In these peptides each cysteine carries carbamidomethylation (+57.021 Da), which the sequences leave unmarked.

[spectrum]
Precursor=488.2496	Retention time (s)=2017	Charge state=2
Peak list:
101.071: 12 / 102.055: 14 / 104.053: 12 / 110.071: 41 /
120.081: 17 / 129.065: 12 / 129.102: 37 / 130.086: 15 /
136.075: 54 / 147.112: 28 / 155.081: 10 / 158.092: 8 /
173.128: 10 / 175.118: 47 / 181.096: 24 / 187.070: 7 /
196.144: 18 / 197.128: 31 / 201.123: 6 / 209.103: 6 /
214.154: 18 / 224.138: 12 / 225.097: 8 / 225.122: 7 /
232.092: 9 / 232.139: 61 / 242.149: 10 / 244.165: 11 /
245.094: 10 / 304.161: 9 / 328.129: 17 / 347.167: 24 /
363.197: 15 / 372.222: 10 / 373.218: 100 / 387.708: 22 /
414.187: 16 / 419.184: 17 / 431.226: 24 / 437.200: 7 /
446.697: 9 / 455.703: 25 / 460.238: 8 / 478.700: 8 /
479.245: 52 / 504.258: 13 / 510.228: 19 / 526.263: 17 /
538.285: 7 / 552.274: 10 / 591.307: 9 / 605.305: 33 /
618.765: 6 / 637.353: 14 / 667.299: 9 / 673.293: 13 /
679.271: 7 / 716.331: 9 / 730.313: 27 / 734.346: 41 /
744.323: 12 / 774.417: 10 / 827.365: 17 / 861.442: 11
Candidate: QLETMPTR
Probability correct: 0.99
Next best: -
Error: -0.9 ppm
Backbone bonds with an ion: 5 of 7
Measured neutral mass: 974.485 Da
Order not fixed by the main ion series: Q1-L2, P6-T7
Fragment annotation: 373.22 y3+, 479.25 prec-H2O++, 175.12 y1+, 734.35 y6+, 605.31 y5+, 214.15 a2+, 102.06 imm(E), 504.26 y4+, 101.07 a1+, 224.14 b2-H2O+, 104.05 imm(M), 242.15 b2+, 716.33 y6-H2O+, 158.09 y1-NH3+, 225.12 b2-NH3+
Further peaks fit a co-eluting peptide: M[+15.9949]PGYYDGR [z=2] - 232.14 y2+, 245.09 b2+, 347.17 y3+, 510.23 y4+, 673.29 y5+, 730.31 y6+, 827.37 y7+

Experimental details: Sampled organism(s): Marchantia polymorpha. The sample: run type: fraction series; material: thallus with rhizoids; pooled conditions: Tak-1, Tak-2, Mpfer-1, Mpmri-1; extract: strong cation exchange fractionation; fraction: SCX fraction 8. The proteins had been digested by trypsin. Instrument: Q Exactive Plus; fragmentation: HCD.